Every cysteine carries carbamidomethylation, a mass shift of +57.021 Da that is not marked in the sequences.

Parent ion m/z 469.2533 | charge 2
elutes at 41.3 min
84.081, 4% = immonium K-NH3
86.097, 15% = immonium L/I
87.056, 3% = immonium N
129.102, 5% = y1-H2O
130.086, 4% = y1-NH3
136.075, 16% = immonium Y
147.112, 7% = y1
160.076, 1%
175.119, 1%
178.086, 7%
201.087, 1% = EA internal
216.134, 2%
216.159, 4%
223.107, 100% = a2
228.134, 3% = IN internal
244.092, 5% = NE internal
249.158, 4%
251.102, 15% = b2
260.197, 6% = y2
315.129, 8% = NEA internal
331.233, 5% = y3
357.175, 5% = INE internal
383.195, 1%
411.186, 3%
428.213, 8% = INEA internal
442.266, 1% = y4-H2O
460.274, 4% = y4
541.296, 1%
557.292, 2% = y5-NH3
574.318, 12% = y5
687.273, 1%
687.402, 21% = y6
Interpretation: SYINEALK (99%)
Calculated monoisotopic mass: 936.4916 Da | Precursor error: +0.4 ppm | Share of listed intensity explained: 90% | Source protein: Lactase/phlorizin hydrolase (Lct, F8VPT3) | Protein positions: 1775-1782 | Species: Mus musculus | Stretches of unproven order: S1-Y2

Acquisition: The sample under study is from Mus musculus. Digestion of the proteins employed trypsin. The peptide ions were fragmented by HCD.